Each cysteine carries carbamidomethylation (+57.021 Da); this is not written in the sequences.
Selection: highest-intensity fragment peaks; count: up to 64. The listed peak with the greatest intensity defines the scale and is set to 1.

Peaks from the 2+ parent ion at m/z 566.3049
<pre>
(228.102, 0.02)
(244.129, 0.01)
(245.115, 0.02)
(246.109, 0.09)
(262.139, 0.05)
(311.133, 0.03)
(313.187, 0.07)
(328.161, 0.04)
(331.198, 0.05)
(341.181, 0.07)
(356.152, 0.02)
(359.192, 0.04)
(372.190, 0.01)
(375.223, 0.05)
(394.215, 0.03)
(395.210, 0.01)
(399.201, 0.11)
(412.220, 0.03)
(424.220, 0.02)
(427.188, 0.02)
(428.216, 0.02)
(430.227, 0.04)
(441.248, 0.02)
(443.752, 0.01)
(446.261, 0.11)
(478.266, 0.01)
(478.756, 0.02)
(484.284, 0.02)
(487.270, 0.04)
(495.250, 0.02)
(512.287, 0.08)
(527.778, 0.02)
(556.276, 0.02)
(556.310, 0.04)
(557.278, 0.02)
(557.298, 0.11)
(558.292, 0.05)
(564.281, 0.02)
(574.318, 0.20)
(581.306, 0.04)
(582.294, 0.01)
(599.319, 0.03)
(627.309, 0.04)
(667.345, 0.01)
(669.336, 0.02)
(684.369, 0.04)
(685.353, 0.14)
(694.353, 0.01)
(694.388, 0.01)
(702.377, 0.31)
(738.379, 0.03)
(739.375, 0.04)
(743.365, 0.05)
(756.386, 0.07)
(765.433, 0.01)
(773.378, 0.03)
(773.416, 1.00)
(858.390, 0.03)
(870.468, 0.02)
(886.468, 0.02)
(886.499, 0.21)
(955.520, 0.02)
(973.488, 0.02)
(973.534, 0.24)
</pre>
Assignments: 262.139 [y2], 375.223 [y3], 446.261 [y4], 574.318 [y5], 702.377 [y6], 773.416 [y7], 886.499 [y8], 443.752 [y8^2], 973.534 [y9], 487.270 [y9^2], 246.109 [b3], 359.192 [b4], 430.227 [b5], 558.292 [b6], 870.468 [b9], 244.129 [y2-H2O], 245.115 [y2-NH3], 556.310 [y5-H2O], 684.369 [y6-H2O], 685.353 [y6-NH3], 756.386 [y7-NH3], 955.520 [y9-H2O], 478.266 [y9-H2O^2], 478.756 [y9-NH3^2], 341.181 [b4-H2O], 412.220 [b5-H2O], 739.375 [b8-H2O], 331.198 [a4], 557.298 [precursor-H2O^2], 313.187 [int(IAQ)], 328.161 [int(AQQ)], 399.201 [int(AQQA)], 428.216 [int(QAID)], 441.248 [int(IAQQ)]
Proposed peptides: {"SASIAQQAIDK": "99%"}
PTMs: none
Elemental formula: C47H82N14O18
Monoisotopic mass: 1130.5932 Da
Bonds covered: 8 of 10
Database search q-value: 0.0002
Residues the ladder does not order: S1-A2, D10-K11

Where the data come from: In terms of species, the sample is from Adineta vaga. The sample: material: whole animal soluble protein extract. Digestion of the proteins employed trypsin. MS used: timsTOF Pro.